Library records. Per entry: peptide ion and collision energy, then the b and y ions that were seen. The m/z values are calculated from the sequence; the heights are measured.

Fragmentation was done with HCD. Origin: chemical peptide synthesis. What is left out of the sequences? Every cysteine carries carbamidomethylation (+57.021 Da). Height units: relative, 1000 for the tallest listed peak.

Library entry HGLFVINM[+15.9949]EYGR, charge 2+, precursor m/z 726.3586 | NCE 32
{175.12, 60} y1
{195.09, 1000} b2
{232.14, 50} y2
{308.17, 490} b3
{395.20, 120} y3
{455.24, 280} b4
{524.25, 50} y4
{554.31, 220} b5
{667.39, 90} b6
{671.28, 20} y5
{781.44, 30} b7
{785.32, 130} y6
{898.41, 190} y7
{997.48, 150} y8
{1057.51, 20} b9
{1144.55, 190} y9
{1257.63, 110} y10
{1314.65, 190} y11

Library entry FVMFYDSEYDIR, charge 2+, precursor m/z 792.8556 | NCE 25
{175.12, 50} y1
{247.14, 850} b2
{288.20, 240} y2
{378.18, 440} b3
{403.23, 70} y3
{525.25, 120} b4
{530.73, 30} y8²⁺
{566.29, 120} y4
{604.27, 50} y9²⁺
{669.79, 290} y10²⁺
{688.32, 60} b5
{695.34, 80} y5
{719.32, 30} y11²⁺
{782.37, 270} y6
{803.34, 50} b6
{897.39, 580} y7
{1019.42, 20} b8
{1060.46, 1000} y8
{1207.53, 680} y9
{1297.51, 20} b10
{1338.57, 600} y10
{1437.64, 10} y11

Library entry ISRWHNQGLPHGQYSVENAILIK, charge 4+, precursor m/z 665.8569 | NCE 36
{147.11, 1000} y1
{187.14, 96} y3²⁺
{201.12, 217} b2
{260.20, 663} y2
{340.68, 229} b5²⁺
{357.22, 253} b3
{373.28, 506} y3
{397.71, 301} b6²⁺
{442.90, 145} b11³⁺
{461.74, 169} b7²⁺
{461.91, 337} b12³⁺
{486.36, 169} y4
{490.25, 687} b8²⁺
{504.59, 434} b13³⁺
{546.79, 976} b9²⁺
{557.40, 120} y5
{558.95, 133} b14³⁺
{587.96, 313} b15³⁺
{663.84, 181} b11²⁺
{663.99, 229} b17³⁺
{671.45, 217} y6
{680.36, 506} b5
{692.36, 482} b12²⁺
{702.01, 145} b18³⁺
{725.69, 289} b19³⁺
{756.38, 385} b13²⁺
{794.41, 193} b6
{800.49, 482} y7
{837.92, 277} b14²⁺
{881.43, 193} b15²⁺
{899.56, 120} y8
{922.46, 217} b7
{930.97, 265} b16²⁺
{979.49, 253} b8
{986.59, 229} y9
{995.49, 398} b17²⁺
{1052.51, 470} b18²⁺
{1088.03, 325} b19²⁺
{1092.57, 747} b9
{1149.65, 120} y10

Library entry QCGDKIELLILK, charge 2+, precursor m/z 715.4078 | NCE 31
{147.11, 790} y1
{260.20, 1000} y2
{289.10, 190} b2
{373.28, 300} y3
{461.14, 50} b4
{472.73, 110} b8²⁺
{485.34, 90} y8²⁺
{486.36, 140} y4
{529.27, 260} b9²⁺
{571.36, 60} y10²⁺
{585.81, 90} b10²⁺
{589.24, 40} b5
{599.45, 130} y5
{651.38, 230} y11²⁺
{702.32, 60} b6
{728.49, 240} y6
{831.37, 80} b7
{841.58, 190} y7
{944.45, 90} b8
{969.67, 100} y8
{1057.53, 270} b9
{1084.70, 40} y9
{1141.72, 280} y10
{1170.62, 210} b10
{1283.70, 80} b11
{1301.75, 30} y11

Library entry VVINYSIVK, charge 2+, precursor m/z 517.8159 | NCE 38
{147.11, 420} y1
{199.14, 1000} b2
{246.18, 530} y2
{312.23, 30} b3
{359.27, 270} y3
{446.30, 430} y4
{609.36, 300} y5
{723.40, 500} y6
{836.49, 530} y7
{935.56, 100} y8

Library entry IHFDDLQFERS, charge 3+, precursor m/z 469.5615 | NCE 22
{106.05, 70} y1
{251.15, 60} b2
{262.15, 60} y2
{269.63, 120} y4²⁺
{314.64, 50} b5²⁺
{333.66, 70} y5²⁺
{371.18, 90} b6²⁺
{390.21, 20} y6²⁺
{391.19, 220} y3
{398.22, 20} b3
{435.21, 50} b7²⁺
{538.26, 1000} y4
{628.27, 730} b5
{647.30, 40} y10²⁺
{666.32, 260} y5
{741.36, 360} b6
{869.42, 110} b7

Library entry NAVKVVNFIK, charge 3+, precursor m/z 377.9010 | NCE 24
{147.11, 410} y1
{186.09, 200} b2
{204.14, 130} y3²⁺
{260.20, 300} y2
{261.16, 80} y4²⁺
{285.16, 50} b3
{310.69, 40} y5²⁺
{360.23, 20} y6²⁺
{407.27, 550} y3
{424.27, 1000} y7²⁺
{473.81, 480} y8²⁺
{509.33, 410} y9²⁺
{512.32, 60} b5
{521.31, 820} y4
{611.39, 20} b6
{620.38, 380} y5
{719.45, 730} y6
{725.43, 10} b7
{847.54, 130} y7

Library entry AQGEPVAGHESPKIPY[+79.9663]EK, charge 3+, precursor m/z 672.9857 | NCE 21
{200.10, 280} b2
{257.12, 40} b3
{386.17, 220} b4
{521.25, 10} y8²⁺
{616.24, 30} y4
{682.82, 30} y11²⁺
{701.36, 20} b14²⁺
{718.33, 40} y12²⁺
{816.40, 1000} y14²⁺
{880.92, 40} y15²⁺
{909.43, 940} y16²⁺

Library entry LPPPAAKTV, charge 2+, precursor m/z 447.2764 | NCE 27
{211.14, 260} b2
{219.13, 40} y2
{293.68, 50} y6²⁺
{308.20, 20} b3
{342.21, 290} y7²⁺
{390.73, 570} y8²⁺
{586.36, 150} y6
{675.42, 10} b7
{683.41, 1000} y7
{780.46, 40} y8

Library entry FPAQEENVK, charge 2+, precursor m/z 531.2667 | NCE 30
{147.11, 80} y1
{245.13, 100} b2
{316.17, 40} b3
{457.73, 1000} y8²⁺
{489.27, 30} y4
{618.31, 120} y5
{746.37, 150} y6
{816.35, 30} b7
{817.41, 500} y7
{914.46, 170} y8

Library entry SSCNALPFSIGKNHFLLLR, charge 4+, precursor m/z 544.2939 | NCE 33
{175.07, 120} b2
{175.12, 120} y1
{288.20, 60} y2
{335.10, 20} b3
{399.75, 20} y6²⁺
{401.29, 100} y3
{404.25, 20} y10³⁺
{449.14, 60} b4
{456.77, 30} y7²⁺
{482.29, 10} y12³⁺
{514.37, 230} y4
{514.64, 350} y13³⁺
{520.18, 220} b5
{520.82, 50} y8²⁺
{549.33, 350} y9²⁺
{552.33, 60} y14³⁺
{605.87, 150} y10²⁺
{633.27, 60} b6
{649.39, 540} y11²⁺
{661.44, 160} y5
{722.92, 370} y12²⁺
{771.45, 1000} y13²⁺
{798.50, 130} y6
{827.99, 70} y14²⁺
{863.51, 40} y15²⁺
{912.54, 190} y7
{1040.64, 40} y8
{1097.66, 180} y9
{1210.74, 20} y10
{1297.77, 50} y11